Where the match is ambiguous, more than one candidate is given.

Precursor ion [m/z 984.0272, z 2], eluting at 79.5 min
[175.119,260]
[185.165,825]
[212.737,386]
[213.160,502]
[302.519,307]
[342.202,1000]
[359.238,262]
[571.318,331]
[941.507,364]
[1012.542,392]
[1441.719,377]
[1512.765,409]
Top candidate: IVELANDSLALEQPDLAR 99%
PTMs: none; Monoisotopic mass: 1966.0371 Da; Mass error: +1.4 ppm; Share of listed intensity explained: 87%; Bond coverage: 9 of 17; Residues the ladder does not order: I1-V2, N6-L9, L11-Q13, P14-D15, L16-A17
Peak annotations:
175.12: y1
185.17: a2
213.16: b2
342.20: b3
359.24: y3
571.32: y5
941.51: y8
1012.54: y9
1441.72: y13
1512.77: y14

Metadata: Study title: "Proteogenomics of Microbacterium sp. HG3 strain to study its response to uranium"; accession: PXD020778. Taxon: Microbacterium sp. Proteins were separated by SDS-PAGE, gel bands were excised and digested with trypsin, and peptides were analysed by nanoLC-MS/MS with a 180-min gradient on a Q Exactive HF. Sample conditions: strain: HG3. Digested with trypsin. MS used: Q Exactive HF.